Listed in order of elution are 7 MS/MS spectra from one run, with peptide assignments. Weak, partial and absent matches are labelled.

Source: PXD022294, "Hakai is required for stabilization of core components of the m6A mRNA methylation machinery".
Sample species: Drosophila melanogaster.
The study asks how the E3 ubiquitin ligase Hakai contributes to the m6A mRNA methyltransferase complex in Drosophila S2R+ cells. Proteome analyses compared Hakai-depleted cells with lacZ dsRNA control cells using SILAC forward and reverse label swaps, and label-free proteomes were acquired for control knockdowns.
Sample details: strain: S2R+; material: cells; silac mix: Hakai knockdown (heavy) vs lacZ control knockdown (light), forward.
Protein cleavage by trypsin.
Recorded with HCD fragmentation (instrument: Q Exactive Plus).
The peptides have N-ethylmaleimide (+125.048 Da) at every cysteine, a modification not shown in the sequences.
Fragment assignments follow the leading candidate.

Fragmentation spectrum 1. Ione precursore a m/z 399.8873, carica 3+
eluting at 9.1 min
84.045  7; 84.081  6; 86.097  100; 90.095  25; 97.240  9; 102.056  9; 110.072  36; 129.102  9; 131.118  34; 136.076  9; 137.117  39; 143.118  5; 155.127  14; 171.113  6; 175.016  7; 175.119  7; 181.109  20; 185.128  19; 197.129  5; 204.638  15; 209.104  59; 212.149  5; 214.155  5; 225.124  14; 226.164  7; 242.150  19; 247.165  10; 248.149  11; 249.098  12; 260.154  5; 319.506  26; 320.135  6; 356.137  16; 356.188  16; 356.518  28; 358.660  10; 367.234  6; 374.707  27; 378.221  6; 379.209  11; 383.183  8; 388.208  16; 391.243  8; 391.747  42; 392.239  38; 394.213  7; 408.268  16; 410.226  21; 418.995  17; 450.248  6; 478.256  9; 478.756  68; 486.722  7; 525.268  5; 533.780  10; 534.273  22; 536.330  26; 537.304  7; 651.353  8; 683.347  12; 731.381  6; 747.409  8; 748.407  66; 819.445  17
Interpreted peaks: y1 +R[Label:13C(6)15N(4)] at 185.128, y3 +SK[Label:13C(6)15N(2)] at 408.268, y3(2+) at 204.638, y5 +NE at 651.353, y6 +P at 748.407, y6(2+) at 374.707, y7 +A at 819.445, y7(2+) at 410.226, y8(2+) +H at 478.756, y8(3+) at 319.506, b2 +LQ at 242.150, b3 +H at 379.209, b4 +A at 450.248, y3-NH3 at 391.243, y4-H2O(2+) at 260.154, y6-NH3 at 731.381, y9-H2O(2+) at 533.780, y9-NH3(2+) at 534.273, b2-NH3 at 225.124, a2 at 214.155, parent-NH3(3+) at 394.213, int. HA-CO at 181.109, int. HA at 209.104, imm. E-H2O at 84.045, imm. L/I at 86.097, imm. E at 102.056, imm. H at 110.072
Putative peptide: LQHAPNESK[Label:13C(6)15N(2)]R[Label:13C(6)15N(4)] (prob. 0.99)

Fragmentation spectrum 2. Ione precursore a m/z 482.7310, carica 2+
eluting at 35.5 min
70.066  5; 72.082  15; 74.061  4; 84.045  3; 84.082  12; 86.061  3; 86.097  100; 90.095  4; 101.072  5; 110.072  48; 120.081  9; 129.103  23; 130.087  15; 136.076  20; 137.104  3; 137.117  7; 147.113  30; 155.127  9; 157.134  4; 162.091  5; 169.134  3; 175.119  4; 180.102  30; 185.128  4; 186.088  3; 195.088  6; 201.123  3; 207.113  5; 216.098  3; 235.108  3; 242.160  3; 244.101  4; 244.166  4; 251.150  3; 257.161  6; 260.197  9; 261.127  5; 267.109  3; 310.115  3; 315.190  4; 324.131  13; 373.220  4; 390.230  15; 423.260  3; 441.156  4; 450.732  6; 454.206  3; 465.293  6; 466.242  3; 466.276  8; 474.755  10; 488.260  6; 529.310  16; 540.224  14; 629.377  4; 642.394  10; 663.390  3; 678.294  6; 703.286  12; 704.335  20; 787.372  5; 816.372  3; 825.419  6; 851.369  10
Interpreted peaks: y1 +K[Label:13C(6)15N(2)] at 155.127, y4 +GFE at 488.260, y6 +TD at 704.335, y7 +M[Oxidation] at 851.369, b2 +IM[Oxidation] at 261.127, y1-H2O at 137.117, y7-CH4SO at 787.372, parent-CH4SO(2+) at 450.732, imm. T at 74.061, imm. E-H2O at 84.045, imm. L/I at 86.097, imm. F at 120.081
Putative peptide: IM[Oxidation]TDGFEK[Label:13C(6)15N(2)] (prob. 0.50)

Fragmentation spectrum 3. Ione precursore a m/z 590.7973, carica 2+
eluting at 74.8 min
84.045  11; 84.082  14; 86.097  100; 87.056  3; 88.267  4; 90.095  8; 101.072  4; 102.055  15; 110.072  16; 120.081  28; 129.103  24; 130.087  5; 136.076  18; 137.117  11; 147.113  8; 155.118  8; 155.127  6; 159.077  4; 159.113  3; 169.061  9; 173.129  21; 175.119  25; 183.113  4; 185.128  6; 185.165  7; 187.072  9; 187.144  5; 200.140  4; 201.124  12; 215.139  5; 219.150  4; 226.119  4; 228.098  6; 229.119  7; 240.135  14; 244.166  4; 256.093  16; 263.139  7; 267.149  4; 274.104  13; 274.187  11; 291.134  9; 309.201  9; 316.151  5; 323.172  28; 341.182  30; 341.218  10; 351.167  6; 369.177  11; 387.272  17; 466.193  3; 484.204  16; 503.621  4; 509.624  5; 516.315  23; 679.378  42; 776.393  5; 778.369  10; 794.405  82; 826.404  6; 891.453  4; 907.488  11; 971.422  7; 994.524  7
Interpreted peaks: y1 +R at 175.119, y2 +V at 274.187, y3 +L at 387.272, y4 +E at 516.315, y5 +Y at 679.378, y6 +N[Deamidated] at 794.405, y7 +I at 907.488, y8 +S at 994.524, b2 +EG at 187.072, b3 +S at 274.104, y6-H2O at 776.393, b2-H2O at 169.061, b3-H2O at 256.093, b4-H2O at 369.177, b5-H2O at 484.204, a1 at 102.055, a2 at 159.077, int. SI-CO at 173.129, int. SI-H2O at 183.113, int. SI at 201.124, int. IN[Deamidated] at 229.119, int. SIN[Deamidated] at 316.151, imm. E-H2O at 84.045, imm. L/I at 86.097, imm. Y at 136.076
Putative peptide: EGSIN[Deamidated]YELVR (prob. 0.99)

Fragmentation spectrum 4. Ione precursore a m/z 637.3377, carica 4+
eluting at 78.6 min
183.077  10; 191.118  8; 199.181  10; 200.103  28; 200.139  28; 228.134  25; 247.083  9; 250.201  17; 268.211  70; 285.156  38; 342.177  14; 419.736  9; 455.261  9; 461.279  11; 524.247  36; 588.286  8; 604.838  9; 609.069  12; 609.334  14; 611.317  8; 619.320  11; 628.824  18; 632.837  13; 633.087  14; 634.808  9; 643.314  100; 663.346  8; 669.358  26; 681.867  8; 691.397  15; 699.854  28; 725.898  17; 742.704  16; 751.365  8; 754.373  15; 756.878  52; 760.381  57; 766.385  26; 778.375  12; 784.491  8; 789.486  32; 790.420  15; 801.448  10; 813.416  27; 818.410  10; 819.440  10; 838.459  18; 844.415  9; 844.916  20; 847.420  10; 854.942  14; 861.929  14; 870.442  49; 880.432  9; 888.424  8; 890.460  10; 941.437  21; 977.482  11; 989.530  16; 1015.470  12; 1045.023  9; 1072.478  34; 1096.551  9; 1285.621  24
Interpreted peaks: y2 +LK[Label:13C(6)15N(2)] at 268.211, y6 at 691.397, y7 +F at 838.459, y7(2+) at 419.736, y9 +EE at 1096.551, y15(3+) at 588.286, y19(2+) at 1045.023, y20(3+) +H at 742.704, y21(3+) +A at 766.385, y22(4+) +K[Label:13C(6)15N(2)] at 609.069, b2 +LK[Label:13C(6)15N(2)] at 250.201, b8 at 784.491, b9(2+) +H at 461.279, b12(2+) +SAE at 604.838, b13(2+) +E at 669.358, b14(2+) +I at 725.898, b15(2+) +E at 790.420, b16(2+) +E at 854.942, b17(3+) +F at 619.320, b21(3+) at 760.381, parent-H2O(4+) at 632.837, parent-NH3(4+) at 633.087, int. GIG at 228.134
Putative peptide: LK[Label:13C(6)15N(2)]AHGIGVHSAEEIEEFGK[Label:13C(6)15N(2)]DDLK[Label:13C(6)15N(2)] (prob. 0.99)

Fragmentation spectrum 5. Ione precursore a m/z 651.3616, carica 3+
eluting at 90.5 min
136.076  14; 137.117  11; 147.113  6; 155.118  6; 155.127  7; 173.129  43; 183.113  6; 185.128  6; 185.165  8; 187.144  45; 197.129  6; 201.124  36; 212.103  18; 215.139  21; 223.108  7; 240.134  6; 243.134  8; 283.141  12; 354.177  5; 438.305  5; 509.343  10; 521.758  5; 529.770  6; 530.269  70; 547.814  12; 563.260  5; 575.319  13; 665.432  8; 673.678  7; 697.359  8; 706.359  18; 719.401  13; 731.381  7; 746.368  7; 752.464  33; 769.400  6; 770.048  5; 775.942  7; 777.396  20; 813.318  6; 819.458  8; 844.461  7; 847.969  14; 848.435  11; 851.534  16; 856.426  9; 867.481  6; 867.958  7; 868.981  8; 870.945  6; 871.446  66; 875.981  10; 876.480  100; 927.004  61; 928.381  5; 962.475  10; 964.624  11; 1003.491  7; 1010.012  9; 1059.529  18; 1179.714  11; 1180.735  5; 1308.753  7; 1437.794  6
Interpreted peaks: y1 +K[Label:13C(6)15N(2)] at 155.127, y3 +FK[Label:13C(6)15N(2)] at 438.305, y4 +A at 509.343, y6 +GV at 665.432, y7 +S at 752.464, y8 +V at 851.534, y9 +L at 964.624, y11 +SQ at 1179.714, y12 +E at 1308.753, y13 +E at 1437.794, y13(2+) at 719.401, y14(2+) +L at 775.942, y15(2+) +S at 819.458, y16(2+) +G at 847.969, y17(2+) +G at 876.480, y18(2+) +T at 927.004, b2 +VT at 201.124, y1-H2O at 137.117, y17-H2O(2+) at 867.481, b2-H2O at 183.113, b3-H2O at 240.134, a2 at 173.129, int. LE-CO at 215.139, int. LE at 243.134
Putative peptide: VTGGSLEESQLVSGVAFK[Label:13C(6)15N(2)]K[Label:13C(6)15N(2)] (prob. 0.99)

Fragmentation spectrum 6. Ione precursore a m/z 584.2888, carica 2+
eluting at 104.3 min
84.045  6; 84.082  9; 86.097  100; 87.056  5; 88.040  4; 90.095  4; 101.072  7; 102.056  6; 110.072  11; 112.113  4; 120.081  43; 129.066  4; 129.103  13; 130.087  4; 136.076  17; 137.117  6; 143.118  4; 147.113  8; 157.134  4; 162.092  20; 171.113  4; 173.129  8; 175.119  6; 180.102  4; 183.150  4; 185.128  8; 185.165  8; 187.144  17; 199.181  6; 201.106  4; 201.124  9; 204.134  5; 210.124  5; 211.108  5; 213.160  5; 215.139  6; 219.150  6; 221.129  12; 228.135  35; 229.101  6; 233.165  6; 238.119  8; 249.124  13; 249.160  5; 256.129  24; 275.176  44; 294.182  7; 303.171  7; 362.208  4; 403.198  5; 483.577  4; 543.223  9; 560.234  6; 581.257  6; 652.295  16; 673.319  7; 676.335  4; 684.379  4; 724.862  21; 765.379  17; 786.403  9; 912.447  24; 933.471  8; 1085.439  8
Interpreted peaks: y1 +K at 147.113, y2 +F at 294.182, y5 +GDD at 581.257, y6 +A at 652.295, y7 +I at 765.379, y8 +F at 912.447, b2 +[Acetyl]-NV at 256.129, b3 +F at 403.198, y1-H2O at 129.103, y1-NH3 at 130.087, b2-H2O at 238.119, a1 at 129.066, a2 at 228.135, int. IA-CO at 157.134, int. IA at 185.128, imm. K-NH3 at 84.082, imm. L/I at 86.097, imm. N at 87.056, imm. D at 88.040, imm. F at 120.081
Putative peptide: [Acetyl]-NVFIAGDDFK (prob. 0.80)

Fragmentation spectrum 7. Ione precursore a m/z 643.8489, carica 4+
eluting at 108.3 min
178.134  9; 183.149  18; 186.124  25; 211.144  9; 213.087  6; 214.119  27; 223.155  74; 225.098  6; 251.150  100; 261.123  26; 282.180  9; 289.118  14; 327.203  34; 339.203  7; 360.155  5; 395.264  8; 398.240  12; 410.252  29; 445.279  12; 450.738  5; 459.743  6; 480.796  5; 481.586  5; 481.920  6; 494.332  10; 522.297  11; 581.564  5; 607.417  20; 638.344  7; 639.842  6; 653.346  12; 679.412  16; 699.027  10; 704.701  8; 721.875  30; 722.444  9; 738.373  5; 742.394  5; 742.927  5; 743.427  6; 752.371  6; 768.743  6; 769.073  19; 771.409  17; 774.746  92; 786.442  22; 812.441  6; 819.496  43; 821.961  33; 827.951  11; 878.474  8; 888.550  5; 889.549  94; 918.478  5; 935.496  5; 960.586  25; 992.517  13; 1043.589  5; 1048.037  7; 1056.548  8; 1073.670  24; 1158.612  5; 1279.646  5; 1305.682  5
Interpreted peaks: y2 +PR[Label:13C(6)15N(4)] at 282.180, y3 +I at 395.264, y4 +V at 494.332, y5 +L at 607.417, y6 +D at 722.444, y7 +P at 819.496, y7(2+) at 410.252, y9 +SH at 1043.589, y9(2+) at 522.297, y10 +D at 1158.612, y11 +F at 1305.682, y11(2+) at 653.346, y12(2+) +H at 721.875, y12(3+) at 481.586, y13(2+) +V at 771.409, y14(2+) +L at 827.951, y15(2+) +T at 878.474, y16(2+) +N at 935.496, y17(2+) +N at 992.517, y18(2+) +Q at 1056.548, y18(3+) at 704.701, y19(3+) +L at 742.394, y20(3+) +P at 774.746, y21(3+) +L at 812.441, b2 +HL at 251.150, b8 at 918.478, b8(2+) at 459.743, y18-NH3(2+) at 1048.037, b8-H2O(2+) at 450.738, a2 at 223.155, int. LP-CO at 183.149, int. LP at 211.144, int. PD at 213.087, int. SH at 225.098, int. PLQ at 339.203, y12(3+)+i at 481.920
Putative peptide: HLPLQNNTLVHFDSHPDLVIPR[Label:13C(6)15N(4)] (prob. 0.99)